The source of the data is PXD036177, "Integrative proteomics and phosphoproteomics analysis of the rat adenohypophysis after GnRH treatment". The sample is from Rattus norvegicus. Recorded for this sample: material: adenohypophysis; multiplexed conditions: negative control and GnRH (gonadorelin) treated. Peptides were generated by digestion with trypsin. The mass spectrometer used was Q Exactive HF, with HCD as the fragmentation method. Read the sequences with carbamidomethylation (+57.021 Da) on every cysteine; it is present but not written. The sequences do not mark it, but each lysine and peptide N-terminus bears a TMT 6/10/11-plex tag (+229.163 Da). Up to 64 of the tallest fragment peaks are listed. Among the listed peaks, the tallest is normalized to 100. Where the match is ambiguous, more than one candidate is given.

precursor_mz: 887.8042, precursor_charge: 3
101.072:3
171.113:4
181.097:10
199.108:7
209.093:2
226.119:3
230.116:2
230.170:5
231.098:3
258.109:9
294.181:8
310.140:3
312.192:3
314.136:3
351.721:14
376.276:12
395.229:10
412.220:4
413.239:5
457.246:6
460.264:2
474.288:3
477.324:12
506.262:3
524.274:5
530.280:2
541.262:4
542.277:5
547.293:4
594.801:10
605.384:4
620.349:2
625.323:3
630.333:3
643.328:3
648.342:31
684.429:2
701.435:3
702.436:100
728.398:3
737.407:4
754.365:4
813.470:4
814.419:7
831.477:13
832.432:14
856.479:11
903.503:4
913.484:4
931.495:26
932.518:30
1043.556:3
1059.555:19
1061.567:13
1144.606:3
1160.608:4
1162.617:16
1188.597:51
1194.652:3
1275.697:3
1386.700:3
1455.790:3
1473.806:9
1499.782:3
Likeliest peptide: ETSTPSVQEPTLTETEPQTK (99%)
Monoisotopic mass: 2660.3798 Da
Precursor error: +4.1 ppm
Bond coverage: 15 of 19
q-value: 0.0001
Protein match: Microtubule-associated protein 2 (Map2, P15146)
Order taken from the database: E1-T2, P5-S6, P10-T11, E14-T15
Fragment matches: 101.072 = immonium Q, 171.113 = internal-TP-CO, 181.097 = internal-TP-H2O, 199.108 = internal-TP, 226.119 = internal-PQ, 230.116 = internal-QT, 230.170 = whole tag, 231.098 = internal-TE, 258.109 = internal-QE, 294.181 = internal-PTL-H2O, 312.192 = internal-PTL, 351.721 = y_4(2+), 376.276 = y_1, 412.220 = internal-PSVQ, 413.239 = internal-PTLT, 460.264 = b_2, 477.324 = y_2, 541.262 = internal-PSVQE, 547.293 = b_3, 605.384 = y_3, 620.349 = a_4, 630.333 = b_4-H2O, 643.328 = internal-PTLTET, 648.342 = b_4, 684.429 = y_4-H2O, 702.436 = y_4, 728.398 = y_11-H2O(2+), 737.407 = y_11(2+), 813.470 = y_5-H2O, 814.419 = b_6-H2O, 831.477 = y_5, 832.432 = b_6, 903.503 = a_7, 913.484 = b_7-H2O, 931.495 = b_7, 1043.556 = y_7-H2O, 1059.555 = b_8, 1061.567 = y_7, 1144.606 = y_8-H2O, 1160.608 = a_9, 1162.617 = y_8, 1188.597 = b_9, 1275.697 = y_9, 1386.700 = b_11, 1455.790 = y_11-H2O, 1473.806 = y_11, 1499.782 = b_12